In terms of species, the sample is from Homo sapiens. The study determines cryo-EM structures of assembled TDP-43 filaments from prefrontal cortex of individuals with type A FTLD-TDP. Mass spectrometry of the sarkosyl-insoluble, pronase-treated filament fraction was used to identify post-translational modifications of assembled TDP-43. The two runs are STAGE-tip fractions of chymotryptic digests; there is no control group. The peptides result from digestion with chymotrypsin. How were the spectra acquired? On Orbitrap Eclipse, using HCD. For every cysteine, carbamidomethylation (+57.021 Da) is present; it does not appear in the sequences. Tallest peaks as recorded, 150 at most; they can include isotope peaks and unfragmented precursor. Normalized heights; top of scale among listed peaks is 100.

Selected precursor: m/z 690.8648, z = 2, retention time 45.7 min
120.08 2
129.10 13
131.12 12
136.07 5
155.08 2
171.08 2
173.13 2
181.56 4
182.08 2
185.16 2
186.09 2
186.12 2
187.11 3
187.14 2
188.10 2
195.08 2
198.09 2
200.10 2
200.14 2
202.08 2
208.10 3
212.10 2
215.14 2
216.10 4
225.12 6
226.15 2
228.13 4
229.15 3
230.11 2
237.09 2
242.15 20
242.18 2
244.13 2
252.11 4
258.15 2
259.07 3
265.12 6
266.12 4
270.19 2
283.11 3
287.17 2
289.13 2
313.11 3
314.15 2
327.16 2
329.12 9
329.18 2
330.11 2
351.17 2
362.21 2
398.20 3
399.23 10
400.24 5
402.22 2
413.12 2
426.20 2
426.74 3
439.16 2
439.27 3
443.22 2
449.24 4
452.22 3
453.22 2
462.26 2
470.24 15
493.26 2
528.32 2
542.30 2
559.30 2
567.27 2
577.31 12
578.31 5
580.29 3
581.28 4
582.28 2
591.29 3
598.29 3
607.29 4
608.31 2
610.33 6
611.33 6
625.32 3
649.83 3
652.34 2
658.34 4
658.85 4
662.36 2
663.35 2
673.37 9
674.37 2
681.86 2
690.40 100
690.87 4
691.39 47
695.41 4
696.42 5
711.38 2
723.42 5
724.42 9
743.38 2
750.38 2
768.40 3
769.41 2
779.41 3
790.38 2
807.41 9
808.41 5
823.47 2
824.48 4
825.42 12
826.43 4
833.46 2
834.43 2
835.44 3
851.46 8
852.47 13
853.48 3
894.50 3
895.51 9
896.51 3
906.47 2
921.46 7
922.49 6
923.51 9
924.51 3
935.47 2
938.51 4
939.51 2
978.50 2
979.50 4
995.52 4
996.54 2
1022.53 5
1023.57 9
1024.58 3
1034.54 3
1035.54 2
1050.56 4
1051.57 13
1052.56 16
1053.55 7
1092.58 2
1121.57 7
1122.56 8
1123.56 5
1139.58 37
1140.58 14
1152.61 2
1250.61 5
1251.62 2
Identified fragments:
mz,ion
470.24,y4
598.29,y5
711.38,y6
768.40,y7
825.42,y8
938.51,y9
995.52,y10
1052.56,y11
1139.58,y12
242.15,b2
329.18,b3
443.22,b5
452.22,y4-H2O
453.22,y4-NH3
580.29,y5-H2O
581.28,y5-NH3
750.38,y7-H2O
807.41,y8-H2O
808.41,y8-NH3
978.50,y10-NH3
1034.54,y11-H2O
1121.57,y12-H2O
1122.56,y12-NH3
1250.61,y13-NH3
625.32,y13-H2O++
225.12,b2-NH3
426.20,b5-NH3
652.34,b8-H2O
681.86,prec-H2O++
202.08,internal-SGG
228.13,internal-GGL
493.26,internal-LQHN
582.28,y5-NH3 M+1
769.41,y7 M+1
826.43,y8 M+1
939.51,y9 M+1
1123.56,y12-NH3 M+1
1140.58,y12 M+1
1251.62,y13-NH3 M+1
Likeliest peptide: IQSGGLGGLQHNTV
Probability correct: 99%
Close rivals: nothing close
Mods: none | Formula: C58H97N19O20 | Calculated monoisotopic mass: 1379.7157 Da | Intensity explained: 29% | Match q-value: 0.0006 | Peptide ends: one end was not made by the enzyme